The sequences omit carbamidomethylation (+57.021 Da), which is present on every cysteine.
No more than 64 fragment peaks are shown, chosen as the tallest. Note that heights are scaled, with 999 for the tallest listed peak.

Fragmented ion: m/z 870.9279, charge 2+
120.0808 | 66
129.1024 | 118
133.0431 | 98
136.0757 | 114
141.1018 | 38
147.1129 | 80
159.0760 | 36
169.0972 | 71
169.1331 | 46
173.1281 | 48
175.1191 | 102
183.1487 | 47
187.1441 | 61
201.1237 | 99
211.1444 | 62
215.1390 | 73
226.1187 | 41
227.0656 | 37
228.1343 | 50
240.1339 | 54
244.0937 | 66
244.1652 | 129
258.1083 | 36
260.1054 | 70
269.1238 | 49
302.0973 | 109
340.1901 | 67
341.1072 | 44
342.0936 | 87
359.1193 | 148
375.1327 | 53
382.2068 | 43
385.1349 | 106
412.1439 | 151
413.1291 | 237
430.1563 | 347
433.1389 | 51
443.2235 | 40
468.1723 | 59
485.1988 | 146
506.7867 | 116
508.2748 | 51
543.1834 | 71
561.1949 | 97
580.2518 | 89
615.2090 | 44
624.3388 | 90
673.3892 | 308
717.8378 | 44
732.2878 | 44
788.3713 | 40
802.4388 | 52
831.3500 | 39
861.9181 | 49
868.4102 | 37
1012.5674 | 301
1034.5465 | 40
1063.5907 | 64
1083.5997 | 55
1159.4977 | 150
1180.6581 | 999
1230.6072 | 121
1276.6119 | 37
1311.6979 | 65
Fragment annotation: 129.10 y1-H2O, 141.10 internal PA-CO, 147.11 y1, 159.08 internal SA, 169.10 internal PA, 183.15 internal PL-CO, 201.12 y2-NH3, 211.14 internal PL, 227.07 b2-NH3, 244.09 b2, 302.10 internal DDA, 341.11 b3-H2O, 342.09 b3-NH3, 359.12 b3, 412.14 b4-H2O, 413.13 b4-NH3, 430.16 b4, 433.14 internal DDAM, 506.79 y10^2, 508.27 internal PAPLE, 543.18 b5-H2O, 561.19 b5, 673.39 y7, 802.44 y8, 861.92 p-H2O^2, 1012.57 y10, 1083.60 y11, 1180.66 y12, 1311.70 y13
Top candidate: QDDAMPAPLEPLSSAAK, high, 99%
Modified residues: none | Chemical formula: C74H121N19O27S | Calculated mass: 1739.8400 Da | Bonds covered: 9 of 16 | Source protein: Nucleolar protein NOP5 (GL50803_005359, A8BBN0) | Location: 498-514

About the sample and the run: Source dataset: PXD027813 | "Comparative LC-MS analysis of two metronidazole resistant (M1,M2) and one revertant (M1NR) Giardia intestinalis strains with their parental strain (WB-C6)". Sample: Giardia lamblia ATCC 50803. Conditions of this sample: material: trophozoite cells; medium: TYI-S-33; strain: WB-C6; genotype: parental, metronidazole sensitive. The protease used was trypsin. For these measurements the instrument was Q Exactive Plus and fragmentation was done by HCD.